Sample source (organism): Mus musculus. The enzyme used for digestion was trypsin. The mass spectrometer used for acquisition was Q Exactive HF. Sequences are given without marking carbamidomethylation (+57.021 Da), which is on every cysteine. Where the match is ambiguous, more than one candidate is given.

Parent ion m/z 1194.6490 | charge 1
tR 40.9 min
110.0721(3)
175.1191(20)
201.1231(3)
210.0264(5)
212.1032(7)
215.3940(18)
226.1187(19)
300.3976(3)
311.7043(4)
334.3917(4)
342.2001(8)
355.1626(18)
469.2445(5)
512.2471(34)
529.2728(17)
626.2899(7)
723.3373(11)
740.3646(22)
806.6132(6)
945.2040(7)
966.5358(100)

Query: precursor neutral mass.
A neutral mass of 1193.642 Da follows from (m/z − 1.00728) × 1.

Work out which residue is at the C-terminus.
R, arginine.

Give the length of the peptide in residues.
Residue count: 10.

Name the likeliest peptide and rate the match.
IDIIPNPQER - 0.98

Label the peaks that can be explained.
| m/z | ion |
|---|---|
| 175.1191 | y1 |
| 529.2728 | y4 |
| 740.3646 | y6 |
| 966.5358 | y8 |
| 342.2001 | b3 |
| 626.2899 | y5-NH3 |
| 723.3373 | y6-NH3 |
| 201.1231 | a2 |
| 212.1032 | int. PN |
| 226.1187 | int. PQ |
| 355.1626 | int. PQE |

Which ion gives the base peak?
The ion y8 accounts for m/z 966.5358: the last 8 residues (IIPNPQER), charge 1+.

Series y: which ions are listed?
y1, y4, y6 and y8.